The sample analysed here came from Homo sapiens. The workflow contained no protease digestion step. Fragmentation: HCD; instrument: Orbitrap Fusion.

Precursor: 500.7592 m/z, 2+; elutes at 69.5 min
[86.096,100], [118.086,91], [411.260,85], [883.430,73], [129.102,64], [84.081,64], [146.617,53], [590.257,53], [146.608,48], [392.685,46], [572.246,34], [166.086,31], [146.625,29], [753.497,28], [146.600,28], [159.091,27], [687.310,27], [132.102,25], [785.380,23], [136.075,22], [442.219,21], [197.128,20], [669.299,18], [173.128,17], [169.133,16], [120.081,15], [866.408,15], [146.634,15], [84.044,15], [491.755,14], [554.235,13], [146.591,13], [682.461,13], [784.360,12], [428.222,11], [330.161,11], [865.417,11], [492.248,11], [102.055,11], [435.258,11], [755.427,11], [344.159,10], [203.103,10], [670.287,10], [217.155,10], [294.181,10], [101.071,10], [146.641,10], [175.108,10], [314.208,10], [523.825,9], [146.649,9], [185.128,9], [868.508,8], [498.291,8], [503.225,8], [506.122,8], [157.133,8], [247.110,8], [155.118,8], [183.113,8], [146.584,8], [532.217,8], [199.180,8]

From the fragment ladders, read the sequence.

Precursor: m/z 500.7592; charge: 2+; neutral mass: 999.504 Da.

y-ion series, C-terminus onward, starting at 19.018 (water plus a proton):
y1 118.086: +99.068 = V
y2 217.155: +99.069 = V
y3 314.208: +97.053 = P
y4 411.260: +97.052 = P
y5 498.291: +87.031 = S
What remains between the final y ion and the whole peptide (MH+)? 502.22 = an unread stretch

b series | from N-terminus | start H+ (1.007):
b2 203.103: +202.096 = maybe A + M, or C + V, or T + T; order not shown
b4 503.225: +300.122 = maybe H + Y, or N + W; order not shown
b5 590.257: +87.032 = S
b6 687.310: +97.053 = P
b7 784.360: +97.050 = P
b8 883.430: +99.070 = V
Gap from the last b ion to MH+ - H2O: 99.07 = V

Putting the steps together: {202.096}{300.122}SPPVV. This is not a full sequence.

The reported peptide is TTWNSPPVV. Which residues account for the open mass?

202.096 = TT (calculated 202.095)
300.122 = WN (calculated 300.122)
The whole peptide comes to 999.503 Da, against 999.504 measured.

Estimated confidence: firm
What each peak is: 118.09 y1 | 159.09 imm(W) | 175.11 a2 | 203.10 b2 | 217.16 y2 | 294.18 int. PPV | 314.21 y3 | 411.26 y4 | 491.76 prec-H2O 2+ | 492.25 prec-NH3 2+ | 498.29 y5 | 503.23 b4 | 572.25 b5-H2O | 590.26 b5 | 669.30 b6-H2O | 670.29 b6-NH3 | 687.31 b6 | 784.36 b7 | 865.42 b8-H2O | 866.41 b8-NH3 | 883.43 b8